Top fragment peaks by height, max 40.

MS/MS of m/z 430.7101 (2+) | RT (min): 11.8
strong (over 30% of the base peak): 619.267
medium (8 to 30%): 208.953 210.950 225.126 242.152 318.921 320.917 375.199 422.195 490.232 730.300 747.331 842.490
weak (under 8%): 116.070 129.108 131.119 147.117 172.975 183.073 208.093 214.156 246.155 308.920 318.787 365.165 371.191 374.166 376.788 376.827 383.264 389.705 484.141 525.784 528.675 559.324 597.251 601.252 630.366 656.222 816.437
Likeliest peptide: LQEDEAR
Assignment confidence: 0.99
PTMs: none
Mass error: +2.4 ppm
Share of listed intensity explained: 58%
Bond coverage: 5 of 6
Observed mass: 859.406 Da
Order taken from the database: A6-R7
Peak assignments: 214.156 [a2+] | 225.126 [b2-NH3+] | 242.152 [b2+] | 246.155 [y2+] | 365.165 [y6-H2O++] | 371.191 [b3+] | 374.166 [y6++] | 375.199 [y3+] | 422.195 [p-NH3++] | 490.232 [y4+] | 597.251 [b5-H2O+] | 601.252 [y5-H2O+] | 619.267 [y5+] | 730.300 [y6-NH3+] | 747.331 [y6+]

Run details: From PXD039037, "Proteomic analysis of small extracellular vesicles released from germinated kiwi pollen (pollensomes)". This one is from Actinidia chinensis. Recorded for this sample: material: extracellular vesicles from pollen; treatment: germinated pollen; medium: germination medium (10% sucrose, boric acid, calcium nitrate). Digestion enzyme: trypsin. Recorded on TripleTOF 6600.